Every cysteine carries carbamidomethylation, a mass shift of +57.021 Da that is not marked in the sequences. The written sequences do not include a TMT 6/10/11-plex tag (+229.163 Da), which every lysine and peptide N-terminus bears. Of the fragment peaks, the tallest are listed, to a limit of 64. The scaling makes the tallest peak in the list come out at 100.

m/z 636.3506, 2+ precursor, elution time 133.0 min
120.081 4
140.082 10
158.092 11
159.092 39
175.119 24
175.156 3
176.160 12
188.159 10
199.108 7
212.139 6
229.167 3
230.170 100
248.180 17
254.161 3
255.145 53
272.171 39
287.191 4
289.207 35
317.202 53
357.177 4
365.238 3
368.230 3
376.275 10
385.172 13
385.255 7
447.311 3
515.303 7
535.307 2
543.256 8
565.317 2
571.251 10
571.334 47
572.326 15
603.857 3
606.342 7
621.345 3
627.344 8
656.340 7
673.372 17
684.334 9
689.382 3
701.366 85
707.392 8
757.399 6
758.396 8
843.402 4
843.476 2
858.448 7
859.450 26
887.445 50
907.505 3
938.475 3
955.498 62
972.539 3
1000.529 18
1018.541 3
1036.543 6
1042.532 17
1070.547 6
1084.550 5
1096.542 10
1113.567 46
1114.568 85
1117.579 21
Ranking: {"SPTGEWLPR": 0.99}
Modifications: only the fixed ones | Monoisotopic mass: 1270.6873 Da | Precursor mass error: -0.5 ppm | Backbone bonds with an ion: 8 of 8 | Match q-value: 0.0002 | Species: Homo sapiens | Precursor neutral mass: 1270.687 Da
Annotated peaks: y1-17 (158.09), imm(W) (159.09), y1 (175.12), internal PT (199.11), tag ion (230.17), y2-18 (254.16), y2-17 (255.15), y2 (272.17), a1 (289.21), b1 (317.20), y3-17 (368.23), internal PTGE (385.17), y3 (385.26), b3 (515.30), internal PTGEW (571.25), y4 (571.33), b4 (572.33), prec-18^2+ (627.34), a5 (673.37), internal PTGEWL (684.33), b5 (701.37), y6 (757.40), y7 (858.45), a6 (859.45), b6 (887.45), y8-17 (938.48), y8 (955.50), a7 (972.54), b7 (1000.53)

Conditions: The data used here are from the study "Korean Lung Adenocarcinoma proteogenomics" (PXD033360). The sample is from Homo sapiens. Sample conditions: material: lung tissue; clinical group: never-smoker lung adenocarcinoma without EGFR or ALK alteration; extract: tryptic peptides, high-pH reversed-phase fraction, global proteome; fraction: 19. Proteins were cut into peptides with trypsin. MS instrument: Q Exactive | fragmentation: HCD.